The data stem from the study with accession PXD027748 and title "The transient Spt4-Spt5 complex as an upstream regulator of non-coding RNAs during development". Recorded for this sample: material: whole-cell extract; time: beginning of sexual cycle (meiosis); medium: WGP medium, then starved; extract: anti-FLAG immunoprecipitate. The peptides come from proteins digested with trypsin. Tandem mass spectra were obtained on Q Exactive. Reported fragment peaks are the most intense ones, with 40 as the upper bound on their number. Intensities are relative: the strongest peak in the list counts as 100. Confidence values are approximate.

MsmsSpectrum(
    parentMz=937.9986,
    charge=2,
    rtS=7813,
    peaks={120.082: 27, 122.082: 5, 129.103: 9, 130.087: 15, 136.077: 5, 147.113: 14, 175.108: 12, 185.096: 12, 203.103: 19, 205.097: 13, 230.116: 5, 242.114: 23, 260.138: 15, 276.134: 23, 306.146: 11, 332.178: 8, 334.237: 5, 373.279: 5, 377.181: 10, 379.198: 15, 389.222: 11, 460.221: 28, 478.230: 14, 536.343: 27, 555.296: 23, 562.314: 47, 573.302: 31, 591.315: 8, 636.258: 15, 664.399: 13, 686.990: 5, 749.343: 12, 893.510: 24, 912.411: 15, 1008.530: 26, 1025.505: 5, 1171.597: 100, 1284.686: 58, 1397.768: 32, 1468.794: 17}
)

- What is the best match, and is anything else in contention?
  TTGFALIYDTQQYLLK [near certain, 99%]

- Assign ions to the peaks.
  120.082 immonium F; 129.103 y1-H2O; 130.087 y1-NH3; 136.077 immonium Y; 147.113 y1; 175.108 a2; 203.103 b2; 205.097 internal GF; 230.116 internal TQ; 242.114 b3-H2O; 276.134 internal GFA; 306.146 internal TGF; 373.279 y3; 377.181 internal TGFA; 389.222 internal GFAL; 460.221 b5-H2O; 478.230 b5; 536.343 y4; 573.302 b6-H2O; 591.315 b6; 664.399 y5; 893.510 y7; 1008.530 y8; 1171.597 y9; 1284.686 y10; 1397.768 y11; 1468.794 y12

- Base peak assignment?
  The peak at m/z 1171.597 belongs to y9, i.e. the last 9 residues (YDTQQYLLK), charge 1+.

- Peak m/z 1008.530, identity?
  m/z 1008.530 is labelled y8, which refers to the last 8 residues (DTQQYLLK), charge 1+.

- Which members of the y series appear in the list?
  y1, y3, y4, y5, y7, y8, y9, y10, y11 and y12.